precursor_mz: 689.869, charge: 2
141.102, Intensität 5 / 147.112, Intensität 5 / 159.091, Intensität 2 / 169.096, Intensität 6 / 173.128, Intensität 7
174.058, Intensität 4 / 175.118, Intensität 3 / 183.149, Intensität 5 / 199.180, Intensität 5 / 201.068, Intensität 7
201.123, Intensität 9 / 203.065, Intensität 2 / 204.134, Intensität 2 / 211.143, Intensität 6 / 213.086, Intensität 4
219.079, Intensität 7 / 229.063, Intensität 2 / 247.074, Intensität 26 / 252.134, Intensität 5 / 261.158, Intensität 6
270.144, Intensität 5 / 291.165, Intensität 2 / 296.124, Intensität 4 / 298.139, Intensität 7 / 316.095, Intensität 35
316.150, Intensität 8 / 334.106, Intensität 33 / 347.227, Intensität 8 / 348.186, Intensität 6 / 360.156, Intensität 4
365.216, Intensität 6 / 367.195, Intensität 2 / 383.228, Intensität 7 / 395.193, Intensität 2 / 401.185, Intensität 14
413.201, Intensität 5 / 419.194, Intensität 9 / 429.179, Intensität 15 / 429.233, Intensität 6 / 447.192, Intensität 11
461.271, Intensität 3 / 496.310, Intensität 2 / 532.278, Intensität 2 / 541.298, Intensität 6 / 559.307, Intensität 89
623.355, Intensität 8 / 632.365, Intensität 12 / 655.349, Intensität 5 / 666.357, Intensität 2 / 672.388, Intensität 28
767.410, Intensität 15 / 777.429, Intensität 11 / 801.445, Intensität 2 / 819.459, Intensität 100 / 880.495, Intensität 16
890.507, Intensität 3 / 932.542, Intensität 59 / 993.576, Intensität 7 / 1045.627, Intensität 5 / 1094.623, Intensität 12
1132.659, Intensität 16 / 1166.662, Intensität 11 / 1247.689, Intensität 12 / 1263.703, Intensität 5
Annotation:
147.112 y_1
173.128 internal-SL-CO
183.149 internal-LP-CO
201.123 internal-SL
203.065 internal-DS
211.143 internal-LP
213.086 internal-PD
219.079 a_2
229.063 b_2-H2O
247.074 b_2
261.158 internal-IF
298.139 internal-DSL-H2O
316.095 b_3-H2O
316.150 internal-DSL
334.106 b_3
347.227 y_3
413.201 internal-PDTV
419.194 a_4
429.179 b_4-H2O
429.233 internal-DSLI
447.192 b_4
461.271 internal-SLIF
541.298 y_5-H2O
559.307 y_5
672.388 y_6
801.445 y_7-H2O
819.459 y_7
932.542 y_8
1045.627 y_9
1132.659 y_10
1247.689 y_11
Candidate peptides:
1. MDSLIFLPDTVK 0.99
Modified residues: none; Calculated monoisotopic mass: 1377.7214 Da; Bond coverage: 9 of 11; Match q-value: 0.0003

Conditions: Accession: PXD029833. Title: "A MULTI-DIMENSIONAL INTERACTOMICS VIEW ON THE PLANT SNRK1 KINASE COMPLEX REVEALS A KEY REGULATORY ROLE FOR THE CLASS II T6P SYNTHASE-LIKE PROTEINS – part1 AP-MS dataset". The sample derives from Arabidopsis thaliana. Digestion: trypsin.